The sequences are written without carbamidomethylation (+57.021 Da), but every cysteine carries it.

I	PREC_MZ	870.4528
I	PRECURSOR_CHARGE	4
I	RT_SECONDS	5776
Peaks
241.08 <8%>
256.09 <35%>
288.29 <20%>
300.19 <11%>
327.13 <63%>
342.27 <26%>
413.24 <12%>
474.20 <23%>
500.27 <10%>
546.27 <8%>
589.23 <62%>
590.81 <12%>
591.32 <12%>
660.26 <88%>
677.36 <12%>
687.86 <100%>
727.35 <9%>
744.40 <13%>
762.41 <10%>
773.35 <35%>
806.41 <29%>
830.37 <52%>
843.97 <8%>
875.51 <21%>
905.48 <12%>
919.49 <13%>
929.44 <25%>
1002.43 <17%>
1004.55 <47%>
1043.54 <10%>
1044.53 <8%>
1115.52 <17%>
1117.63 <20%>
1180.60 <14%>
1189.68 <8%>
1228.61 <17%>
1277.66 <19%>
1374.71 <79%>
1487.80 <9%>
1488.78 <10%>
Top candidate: VVPHESLLELAEEDMTVVLPPHSFSSFDLLK
P(correct): 90%
Other contenders: -
Monoisotopic mass: 3477.7742 Da; Precursor error: +2.3 ppm; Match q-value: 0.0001; Measured neutral mass: 3477.782 Da; Order not fixed by the main ion series: V1-L7, A11-V18, S23-K31
Fragment annotation:
- 687.86: y12++
- 1374.71: y12
- 1004.55: b9
- 875.51: b8
- 1117.63: b10
- 1277.66: y11
- 1180.60: y10
- 744.40: y13++
- 590.81: y10++
- 677.36: internal-PHESLL
- 300.19: internal-TVV
- 762.41: b7
- 1043.54: y9
- 1487.80: y13

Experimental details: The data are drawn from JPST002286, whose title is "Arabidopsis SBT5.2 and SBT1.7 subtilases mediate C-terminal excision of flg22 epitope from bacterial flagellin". Sample details: organism: Arabidopsis thaliana; strain: Columbia; material: submerged culture medium; genotype: wild type; medium: B5 liquid medium with 1% sucrose; extract: Lys-C/trypsin digest. Digestion of the proteins employed trypsin. Acquired on Q Exactive with HCD.